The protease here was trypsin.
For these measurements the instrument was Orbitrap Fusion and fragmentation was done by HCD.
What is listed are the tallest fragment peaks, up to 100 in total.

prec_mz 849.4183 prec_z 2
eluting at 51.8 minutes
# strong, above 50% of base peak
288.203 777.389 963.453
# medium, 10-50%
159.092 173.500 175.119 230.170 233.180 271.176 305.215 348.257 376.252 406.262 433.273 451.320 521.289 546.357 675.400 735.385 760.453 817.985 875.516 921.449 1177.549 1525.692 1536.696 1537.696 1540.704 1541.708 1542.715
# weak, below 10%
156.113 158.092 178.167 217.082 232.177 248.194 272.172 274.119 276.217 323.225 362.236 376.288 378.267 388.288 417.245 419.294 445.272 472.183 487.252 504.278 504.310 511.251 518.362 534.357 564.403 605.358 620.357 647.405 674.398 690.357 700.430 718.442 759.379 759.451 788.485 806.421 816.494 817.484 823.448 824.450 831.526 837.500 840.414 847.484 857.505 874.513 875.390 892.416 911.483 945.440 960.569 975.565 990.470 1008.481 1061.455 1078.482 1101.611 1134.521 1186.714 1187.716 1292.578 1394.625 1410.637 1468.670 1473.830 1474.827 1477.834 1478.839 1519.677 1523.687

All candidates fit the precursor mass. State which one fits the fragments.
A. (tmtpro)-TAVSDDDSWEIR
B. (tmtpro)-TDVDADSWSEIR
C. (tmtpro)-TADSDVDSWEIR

Answer: B, (tmtpro)-TDVDADSWSEIR.

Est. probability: 99%
Fragment matches:
158.092 y1-NH3
159.092 immonium W
175.119 y1
217.082 internal-SE
271.176 y2-NH3
274.119 internal-SW
288.203 y2
305.215 intact tag
378.267 a1
406.262 b1
417.245 y3
487.252 y4-NH3
504.278 y4
521.289 b2
620.357 b3
690.357 y5
735.385 b4
759.379 y6-H2O
777.389 y6
806.421 b5
840.414 precursor-H2O^2+
875.390 y7-NH3
892.416 y7
921.449 b6
945.440 y8-H2O
963.453 y8
990.470 b7-H2O
1008.481 b7
1061.455 y9-NH3
1078.482 y9
1177.549 y10
1292.578 y11
1410.637 b10